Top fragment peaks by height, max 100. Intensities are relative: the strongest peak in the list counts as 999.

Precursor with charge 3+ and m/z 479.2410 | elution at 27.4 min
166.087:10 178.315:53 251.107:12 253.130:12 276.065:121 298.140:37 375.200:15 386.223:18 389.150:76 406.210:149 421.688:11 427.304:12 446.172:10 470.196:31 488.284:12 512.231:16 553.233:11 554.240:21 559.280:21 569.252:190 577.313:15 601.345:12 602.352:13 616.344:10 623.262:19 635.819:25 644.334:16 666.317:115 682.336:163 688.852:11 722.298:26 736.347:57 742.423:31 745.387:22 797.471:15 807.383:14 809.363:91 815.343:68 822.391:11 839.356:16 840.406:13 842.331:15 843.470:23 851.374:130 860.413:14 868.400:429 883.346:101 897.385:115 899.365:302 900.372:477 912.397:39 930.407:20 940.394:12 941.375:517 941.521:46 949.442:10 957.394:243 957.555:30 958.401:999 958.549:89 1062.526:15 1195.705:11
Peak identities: 166.09: y1+ | 577.31: z5+ | 949.44: z8+ | 1062.53: z9+ | 635.82: b11++ | 375.20: c3+ | 488.28: c4+ | 616.34: c5+ | 745.39: c6+ | 860.41: c7+ | 559.28: c9++ | 644.33: c11++ | 822.39: z7+H+
Candidate peptides:
  NKDLQEDKEAVF: probable, 90%
Mods: none
Monoisotopic mass: 1434.6991 Da
Share of listed intensity explained: 4%
Backbone bonds with an ion: 7 of 11
Measured neutral mass: 1434.701 Da
Order not fixed by the main ion series: N1-D3, K8-E9, A10-V11

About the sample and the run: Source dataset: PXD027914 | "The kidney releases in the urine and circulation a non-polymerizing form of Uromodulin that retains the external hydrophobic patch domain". This sample is of Homo sapiens origin. Conditions of this sample: method: Orbitrap Fusion Lumos, chymotrypsin digest, EThcD. Digestion enzyme: chymotrypsin. Peptides were fragmented with EThcD.